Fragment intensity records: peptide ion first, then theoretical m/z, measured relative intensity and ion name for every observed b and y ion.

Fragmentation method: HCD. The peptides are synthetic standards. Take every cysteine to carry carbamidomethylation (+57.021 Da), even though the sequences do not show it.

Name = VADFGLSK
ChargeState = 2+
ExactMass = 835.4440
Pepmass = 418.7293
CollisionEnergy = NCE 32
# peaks
147.1128   23% = y1; 171.1128   51% = b2; 234.1448   75% = y2; 276.1630   2% = y5²⁺; 286.1397   12% = b3
347.2289   16% = y3; 404.2504   38% = y4; 433.2082   9% = b4; 551.3188   73% = y5; 666.3457   83% = y6
737.3828   100% = y7

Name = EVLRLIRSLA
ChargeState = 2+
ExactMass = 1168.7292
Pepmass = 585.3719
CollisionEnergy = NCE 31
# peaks
203.1390   8% = y2; 229.1183   26% = b2; 290.1711   4% = y3; 342.2024   6% = b3; 414.7743   4% = y7²⁺
440.7900   61% = b7²⁺; 446.2722   18% = y4; 471.3164   10% = y8²⁺; 484.3060   27% = b8²⁺; 498.3035   15% = b4
520.8506   100% = y9²⁺; 540.8480   49% = b9²⁺; 559.3562   23% = y5; 672.4403   46% = y6; 724.4716   11% = b6

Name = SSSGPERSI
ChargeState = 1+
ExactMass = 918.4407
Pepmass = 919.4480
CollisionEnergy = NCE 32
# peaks
375.2350   82% = y3; 601.3304   21% = y5; 658.3519   27% = y6; 701.3213   100% = b7; 745.3839   22% = y7
788.3533   29% = b8

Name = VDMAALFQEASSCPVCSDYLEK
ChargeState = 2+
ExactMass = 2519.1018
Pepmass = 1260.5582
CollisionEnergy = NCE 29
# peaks
147.1128   7% = y1; 215.1026   4% = b2; 276.1554   7% = y2; 346.1431   11% = b3; 389.2395   14% = y3
417.1802   8% = b4; 488.2173   35% = b5; 552.3028   17% = y4; 601.3014   36% = b6; 667.3297   10% = y5
748.3698   19% = b7; 754.3618   23% = y6; 876.4284   10% = b8; 914.3924   41% = y7; 1005.4710   21% = b9
1013.4608   4% = y8; 1076.5081   9% = b10; 1110.5135   100% = y9; 1163.5402   4% = b11; 1270.5442   42% = y10
1357.5763   39% = y11; 1444.6083   56% = y12; 1515.6454   40% = y13; 1644.6880   34% = y14; 1772.7466   15% = y15
1919.8149   22% = y16

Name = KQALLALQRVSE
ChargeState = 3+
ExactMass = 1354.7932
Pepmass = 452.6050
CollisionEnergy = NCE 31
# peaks
148.0604   17% = y1; 235.0925   15% = y2; 257.1608   3% = b2; 309.6639   1% = y5²⁺; 328.1979   9% = b3
334.1609   2% = y3; 366.2060   8% = y6²⁺; 441.2820   41% = b4; 490.2620   24% = y4; 511.8271   14% = b9²⁺
554.3661   40% = b5; 561.3613   5% = b10²⁺; 604.8773   4% = b11²⁺; 618.3206   100% = y5; 625.4032   54% = b6
731.4046   43% = y6; 738.4872   4% = b7; 802.4418   25% = y7

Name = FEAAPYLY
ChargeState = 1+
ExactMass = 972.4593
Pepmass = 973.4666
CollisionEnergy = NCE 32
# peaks
182.0812   5% = y1; 277.1183   71% = b2; 295.1652   51% = y2; 348.1554   100% = b3; 419.1925   18% = b4
458.2286   11% = y3; 555.2813   92% = y4; 626.3184   9% = y5; 679.3086   7% = b6; 792.3926   5% = b7

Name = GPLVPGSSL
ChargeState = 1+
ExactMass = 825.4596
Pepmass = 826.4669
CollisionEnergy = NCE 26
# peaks
268.1656   8% = b3; 367.2340   8% = b4; 460.2402   100% = y5; 464.2867   1% = b5; 559.3086   6% = y6
608.3402   3% = b7; 695.3723   2% = b8

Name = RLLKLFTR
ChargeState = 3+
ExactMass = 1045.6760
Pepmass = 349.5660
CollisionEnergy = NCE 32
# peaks
175.1190   43% = y1; 270.1924   29% = b2; 276.1666   29% = y2; 312.7314   10% = b5²⁺; 383.2765   33% = b3
423.2350   100% = y3; 511.3715   51% = b4; 536.3191   56% = y4; 664.4141   5% = y5; 777.4981   1% = y6

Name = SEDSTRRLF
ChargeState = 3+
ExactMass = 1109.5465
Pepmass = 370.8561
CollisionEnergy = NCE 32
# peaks
166.0863   19% = y1; 217.0819   13% = b2; 279.1703   3% = y2; 296.1899   4% = y4²⁺; 346.7137   5% = y5²⁺
390.2298   84% = y6²⁺; 435.2714   10% = y3; 447.7432   100% = y7²⁺; 473.2411   1% = b8²⁺; 512.2645   59% = y8²⁺

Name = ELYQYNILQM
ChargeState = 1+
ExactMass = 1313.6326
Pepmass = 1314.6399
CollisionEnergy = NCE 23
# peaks
618.3279   10% = y5; 697.3192   11% = b5; 781.3913   15% = y6; 811.3621   24% = b6; 924.4462   100% = b7
1037.5303   60% = b8; 1165.5887   45% = b9

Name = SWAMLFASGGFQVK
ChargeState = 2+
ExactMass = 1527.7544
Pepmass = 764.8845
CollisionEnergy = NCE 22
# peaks
147.1128   13% = y1; 246.1812   10% = y2; 274.1186   25% = b2; 345.1557   42% = b3; 374.2398   9% = y3
476.1962   21% = b4; 521.3082   3% = y4; 578.3297   10% = y5; 589.2803   32% = b5; 628.3288   6% = y12²⁺
635.3511   35% = y6; 722.3832   46% = y7; 736.3487   15% = b6; 793.4203   54% = y8; 807.3858   12% = b7
894.4178   8% = b8; 940.4887   100% = y9; 951.4393   2% = b9; 1053.5728   35% = y10; 1155.5292   2% = b11
1184.6133   20% = y11; 1255.6504   23% = y12; 1283.5878   3% = b12; 1382.6561   7% = b13